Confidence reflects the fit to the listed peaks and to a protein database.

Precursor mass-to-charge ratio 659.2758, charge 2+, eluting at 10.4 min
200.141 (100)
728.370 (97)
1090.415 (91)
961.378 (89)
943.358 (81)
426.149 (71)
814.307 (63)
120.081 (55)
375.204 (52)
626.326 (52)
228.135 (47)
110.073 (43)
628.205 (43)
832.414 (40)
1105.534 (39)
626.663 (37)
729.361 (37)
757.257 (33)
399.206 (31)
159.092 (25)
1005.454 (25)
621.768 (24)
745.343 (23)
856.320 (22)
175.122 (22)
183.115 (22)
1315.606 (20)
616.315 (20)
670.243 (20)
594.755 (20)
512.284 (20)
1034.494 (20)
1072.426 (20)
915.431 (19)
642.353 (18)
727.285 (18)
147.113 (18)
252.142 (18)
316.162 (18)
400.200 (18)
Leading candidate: NLFSVSDC(+305.07)K
Confidence in the match: 85%
Alternatives: another sequence or form, probability 15%
Modifications: glutathionylation on C8 | Formula: C53H84N14O21S2 | Intensity explained: 35% | Bond coverage: 5 of 8 | Order not fixed by the main ion series: N1-L2, S6-C8
Assigned peaks:
200.141 (100) "a2"
728.370 (97) "?"
1090.415 (91) "y7"
961.378 (89) "?"
943.358 (81) "y6"
426.149 (71) "?"
814.307 (63) "?"
120.081 (55) "immonium F"
375.204 (52) "b3"
626.326 (52) "?"
228.135 (47) "b2"
110.073 (43) "?"
628.205 (43) "?"
832.414 (40) "?"
1105.534 (39) "?"
626.663 (37) "?"
729.361 (37) "?"
757.257 (33) "y4"
399.206 (31) "?"
159.092 (25) "?"
1005.454 (25) "?"
621.768 (24) "?"
745.343 (23) "b7-H2O"
856.320 (22) "y5"
175.122 (22) "?"
183.115 (22) "?"
1315.606 (20) "?"
616.315 (20) "?"
670.243 (20) "?"
594.755 (20) "?"
512.284 (20) "?"
1034.494 (20) "?"
1072.426 (20) "y7-H2O"
915.431 (19) "?"
642.353 (18) "?"
727.285 (18) "?"
147.113 (18) "y1"
252.142 (18) "?"
316.162 (18) "?"
400.200 (18) "?"

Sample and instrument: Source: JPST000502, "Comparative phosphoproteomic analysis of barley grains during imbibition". Sample details: organism: Hordeum vulgare; strain: Golden Promise; material: embryo; extract: phosphopeptide enrichment (HAMMOC, titania). The enzyme used for digestion was trypsin. What were the spectra measured on? TripleTOF 5600.